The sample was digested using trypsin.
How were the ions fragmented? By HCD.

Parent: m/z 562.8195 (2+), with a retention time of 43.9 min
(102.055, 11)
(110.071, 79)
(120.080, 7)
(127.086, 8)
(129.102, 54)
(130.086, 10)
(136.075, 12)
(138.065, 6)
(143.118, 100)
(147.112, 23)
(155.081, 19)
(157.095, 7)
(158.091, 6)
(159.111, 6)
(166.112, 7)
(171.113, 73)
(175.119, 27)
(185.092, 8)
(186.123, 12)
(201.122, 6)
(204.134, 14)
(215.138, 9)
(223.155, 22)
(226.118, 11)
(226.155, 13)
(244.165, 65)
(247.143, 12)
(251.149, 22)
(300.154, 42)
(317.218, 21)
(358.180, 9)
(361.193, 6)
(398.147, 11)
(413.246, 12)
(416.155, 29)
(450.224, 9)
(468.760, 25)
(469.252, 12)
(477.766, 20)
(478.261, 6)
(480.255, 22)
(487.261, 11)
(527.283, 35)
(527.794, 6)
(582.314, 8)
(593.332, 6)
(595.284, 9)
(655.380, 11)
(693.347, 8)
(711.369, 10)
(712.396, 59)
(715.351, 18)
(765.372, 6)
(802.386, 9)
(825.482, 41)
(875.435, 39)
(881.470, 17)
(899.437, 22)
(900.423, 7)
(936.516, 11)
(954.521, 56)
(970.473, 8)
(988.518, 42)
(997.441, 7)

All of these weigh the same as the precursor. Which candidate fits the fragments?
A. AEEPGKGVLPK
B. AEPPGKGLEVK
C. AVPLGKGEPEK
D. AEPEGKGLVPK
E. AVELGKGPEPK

E, namely AVELGKGPEPK. Matching the b and y ions to the spectrum gives 4 for A, 2 for B, 5 for C, 4 for D and 11 for E.

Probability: 99%
Peak assignments: 102.06 = Imm-E, 127.09 = internal-GP-CO, 129.10 = y1-H2O, 130.09 = y1-NH3, 143.12 = a2, 147.11 = y1, 155.08 = internal-GP, 171.11 = b2, 186.12 = internal-GK, 226.16 = y2-H2O, 244.17 = y2, 300.15 = b3, 468.76 = y9-H2O++, 469.25 = y9-NH3++, 477.77 = y9++, 478.26 = y9++ isotope, 527.28 = y5, 655.38 = b7, 712.40 = y7, 825.48 = y8, 881.47 = b9, 936.52 = y9-H2O, 954.52 = y9